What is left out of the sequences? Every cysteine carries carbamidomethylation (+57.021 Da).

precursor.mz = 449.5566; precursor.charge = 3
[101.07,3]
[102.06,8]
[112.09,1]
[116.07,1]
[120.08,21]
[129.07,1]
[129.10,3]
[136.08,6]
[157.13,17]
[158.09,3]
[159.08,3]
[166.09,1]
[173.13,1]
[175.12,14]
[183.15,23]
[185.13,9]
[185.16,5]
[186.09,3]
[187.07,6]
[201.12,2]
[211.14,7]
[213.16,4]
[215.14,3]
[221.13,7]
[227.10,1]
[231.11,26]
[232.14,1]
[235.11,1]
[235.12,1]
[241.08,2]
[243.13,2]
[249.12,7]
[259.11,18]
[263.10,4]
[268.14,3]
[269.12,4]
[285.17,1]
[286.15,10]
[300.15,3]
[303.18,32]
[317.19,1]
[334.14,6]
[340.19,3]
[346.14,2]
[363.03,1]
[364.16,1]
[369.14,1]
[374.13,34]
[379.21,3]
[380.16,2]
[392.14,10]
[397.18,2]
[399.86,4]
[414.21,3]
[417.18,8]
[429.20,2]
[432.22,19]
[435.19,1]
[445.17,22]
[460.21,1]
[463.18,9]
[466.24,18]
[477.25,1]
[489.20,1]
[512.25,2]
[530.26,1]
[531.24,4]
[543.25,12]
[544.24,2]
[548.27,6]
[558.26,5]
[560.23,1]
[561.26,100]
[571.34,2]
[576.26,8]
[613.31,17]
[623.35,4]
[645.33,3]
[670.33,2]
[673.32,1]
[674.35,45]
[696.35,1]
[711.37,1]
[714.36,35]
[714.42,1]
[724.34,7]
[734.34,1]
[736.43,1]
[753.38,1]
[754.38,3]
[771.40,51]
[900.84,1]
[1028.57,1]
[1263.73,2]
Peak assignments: 175.12 (y1) | 303.18 (y2) | 432.22 (y3) | 561.26 (y4) | 674.35 (y5) | 771.40 (y6) | 392.14 (b3) | 463.18 (b4) | 576.26 (b5) | 673.32 (b6) | 158.09 (y1-NH3) | 285.17 (y2-H2O) | 286.15 (y2-NH3) | 414.21 (y3-H2O) | 543.25 (y4-H2O) | 753.38 (y6-H2O) | 754.38 (y6-NH3) | 259.11 (b2-H2O) | 374.13 (b3-H2O) | 445.17 (b4-H2O) | 558.26 (b5-H2O) | 102.06 (a1) | 249.12 (a2) | 435.19 (a4) | 548.27 (a5) | 645.33 (a6) | 157.13 (internal-AL-CO) | 159.08 (internal-DA-CO) | 183.15 (internal-LP-CO) | 185.13 (internal-AL) | 187.07 (internal-DA) | 211.14 (internal-LP) | 215.14 (internal-IE-CO) | 235.11 (internal-FD-CO) | 243.13 (internal-IE) | 263.10 (internal-FD) | 300.15 (internal-DAL) | 334.14 (internal-FDA) | 340.19 (internal-PIE) | 101.07 (immonium Q) | 112.09 (immonium R-NH3) | 120.08 (immonium F)
Possible peptides:
1. EFDALPIEEQR: high
Modifications: none
Calculated mass: 1345.6514 Da
Mass error: -2.5 ppm
Share of listed intensity explained: 72%
Cleavages seen: 8 of 10
Residues the ladder does not order: E1-D3

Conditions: The sample material stems from Schistosoma mansoni. Sample details: material: esophageal fragment of adult worm; time: adult, 45 days after mouse infection. The proteins underwent trypsin digestion. Data acquired on Q Exactive HF.